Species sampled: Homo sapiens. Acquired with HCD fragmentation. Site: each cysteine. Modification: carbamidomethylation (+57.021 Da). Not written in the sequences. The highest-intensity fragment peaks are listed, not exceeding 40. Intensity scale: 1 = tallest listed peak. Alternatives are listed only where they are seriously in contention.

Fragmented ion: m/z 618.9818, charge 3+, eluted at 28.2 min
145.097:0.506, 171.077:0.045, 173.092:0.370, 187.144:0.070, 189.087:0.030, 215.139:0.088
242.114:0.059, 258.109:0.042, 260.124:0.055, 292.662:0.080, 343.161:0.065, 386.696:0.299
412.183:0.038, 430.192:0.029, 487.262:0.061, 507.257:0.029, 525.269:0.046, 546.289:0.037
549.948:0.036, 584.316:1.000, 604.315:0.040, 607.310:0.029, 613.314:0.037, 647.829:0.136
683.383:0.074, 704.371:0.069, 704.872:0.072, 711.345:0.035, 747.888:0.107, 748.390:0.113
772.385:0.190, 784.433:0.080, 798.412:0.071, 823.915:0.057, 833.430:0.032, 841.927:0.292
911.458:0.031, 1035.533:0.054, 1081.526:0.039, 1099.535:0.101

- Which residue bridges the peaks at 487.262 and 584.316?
  A residue mass of 97.053, that of proline (P), matches the observed gap of 97.054.

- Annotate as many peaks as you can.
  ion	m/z
a2	145.10
int ST-H2O	171.08
b2	173.09
int ST	189.09
b3-H2O	242.11
b3	260.12
y6²⁺	292.66
b4-H2O	343.16
b5-H2O	430.19
y5	487.26
y6	584.32
y13²⁺	604.32
y14²⁺	647.83
y7	683.38
y15²⁺	704.37
y15²⁺ iso1	704.87
y16²⁺	747.89
y16²⁺ iso1	748.39
y8	784.43
y17²⁺	798.41
y18²⁺	841.93
y11	1035.53

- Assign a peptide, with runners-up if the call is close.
  TASTSLSTAGGHTVPPTGGR, probability 99%

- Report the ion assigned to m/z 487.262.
  The identity of the m/z 487.262 peak is y5: the last 5 residues (PTGGR), charge 1+.

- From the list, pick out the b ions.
  b2 and b3.

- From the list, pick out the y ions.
  y5, y6, y7, y8, y11, y13, y14, y15, y16, y17 and y18.

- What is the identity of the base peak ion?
  The signal at m/z 584.316 corresponds to y6, namely the last 6 residues (PPTGGR), charge 1+.